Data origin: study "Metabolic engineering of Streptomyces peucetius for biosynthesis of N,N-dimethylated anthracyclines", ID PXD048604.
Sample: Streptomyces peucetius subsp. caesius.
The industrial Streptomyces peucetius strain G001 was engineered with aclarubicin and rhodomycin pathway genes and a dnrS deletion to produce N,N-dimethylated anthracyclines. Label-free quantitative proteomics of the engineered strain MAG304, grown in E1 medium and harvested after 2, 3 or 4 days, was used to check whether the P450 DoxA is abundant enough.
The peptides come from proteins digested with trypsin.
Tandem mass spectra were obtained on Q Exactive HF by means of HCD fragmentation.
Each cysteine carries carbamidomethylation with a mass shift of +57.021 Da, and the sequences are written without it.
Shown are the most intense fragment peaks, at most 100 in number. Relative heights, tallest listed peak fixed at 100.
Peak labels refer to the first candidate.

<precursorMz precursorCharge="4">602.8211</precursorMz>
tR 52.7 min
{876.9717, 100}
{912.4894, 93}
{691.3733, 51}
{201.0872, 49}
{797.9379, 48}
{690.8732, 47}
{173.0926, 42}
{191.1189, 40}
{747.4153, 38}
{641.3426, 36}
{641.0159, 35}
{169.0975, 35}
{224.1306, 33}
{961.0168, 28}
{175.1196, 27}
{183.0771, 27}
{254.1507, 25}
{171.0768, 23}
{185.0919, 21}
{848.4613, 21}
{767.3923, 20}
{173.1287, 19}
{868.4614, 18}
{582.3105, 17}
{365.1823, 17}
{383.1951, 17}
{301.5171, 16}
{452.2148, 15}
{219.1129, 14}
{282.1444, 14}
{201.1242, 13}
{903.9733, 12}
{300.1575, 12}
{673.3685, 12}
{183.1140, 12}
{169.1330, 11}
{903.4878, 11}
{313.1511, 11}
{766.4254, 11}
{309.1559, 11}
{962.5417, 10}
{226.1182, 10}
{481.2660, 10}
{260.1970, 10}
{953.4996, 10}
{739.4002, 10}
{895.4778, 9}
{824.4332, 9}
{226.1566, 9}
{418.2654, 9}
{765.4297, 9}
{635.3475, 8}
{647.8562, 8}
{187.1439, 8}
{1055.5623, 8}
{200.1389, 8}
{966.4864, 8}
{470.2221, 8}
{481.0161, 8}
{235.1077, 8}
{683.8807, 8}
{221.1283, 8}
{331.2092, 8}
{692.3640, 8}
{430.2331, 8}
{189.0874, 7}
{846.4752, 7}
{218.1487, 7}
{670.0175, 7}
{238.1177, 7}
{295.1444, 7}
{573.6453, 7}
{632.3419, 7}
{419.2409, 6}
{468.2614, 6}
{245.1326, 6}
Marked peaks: int(PA) (169.0975); int(TS-H2O) (171.0768); a2 (173.0926); int(VT-CO) (173.1287); y1 (175.1196); b2-H2O (183.0771); int(VT-H2O) (183.1140); int(SP) (185.0919); int(TS) (189.0874); b2 (201.0872); int(VT) (201.1242); int(PAG) (226.1182); b3-H2O (282.1444); b3 (300.1575); int(SPAG) (313.1511); y3 (331.2092); b4-H2O (383.1951); b5-H2O (470.2221); y5 (582.3105); y18^3 (641.0159); y19^3 (670.0175); y12^2 (690.8732); y12^2 13C (691.3733); y13^2 (747.4153); y14^2 (797.9379); y7 (824.4332); y15^2 (848.4613); y16-NH3^2 (868.4614); y16^2 (876.9717); y17-H2O^2 (903.4878); y17-NH3^2 (903.9733); y17^2 (912.4894); y18^2 (961.0168)
Putative IDs:
1. EAVTSPAGTTISAIRELENHGVR (almost certain)
Mods: none
Formula: C101H170N32O36
Mass error: +4.0 ppm
Explained intensity: 64%
Bonds covered: 14 of 22
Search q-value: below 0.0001
Protein's organism: Streptomyces peucetius
Precursor neutral mass: 2407.255 Da
Residues the ladder does not order: E1-A2, S12-E16, L17-E18, N19-H20, G21-V22